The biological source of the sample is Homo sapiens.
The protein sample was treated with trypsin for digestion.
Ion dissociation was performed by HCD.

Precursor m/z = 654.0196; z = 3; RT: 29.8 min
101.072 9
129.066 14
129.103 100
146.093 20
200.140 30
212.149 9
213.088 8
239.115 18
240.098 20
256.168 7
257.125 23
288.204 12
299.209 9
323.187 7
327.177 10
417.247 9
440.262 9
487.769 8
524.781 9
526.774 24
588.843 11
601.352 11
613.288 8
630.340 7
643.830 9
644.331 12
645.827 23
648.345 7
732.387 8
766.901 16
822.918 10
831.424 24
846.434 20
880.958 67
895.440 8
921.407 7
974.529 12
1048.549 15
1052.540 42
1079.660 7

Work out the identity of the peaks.
y15 2+ 880.958 | b2 200.140 | y14 2+ 831.424 | y7 846.434 | y13 2+ 766.901 | y2 288.204 | b6 644.331 | y8 974.529 | y10 2+ 601.352 | y14-NH3 2+ 822.918 | b3 299.209 | y3 417.247 | y8 2+ 487.769 | y6 732.387 | y16 3+ 630.340 | y5 2+ 323.187 | precursor-NH3 3+ 648.345

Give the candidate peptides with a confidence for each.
{"AKVETDDVKKNSLDELR": "very strong"}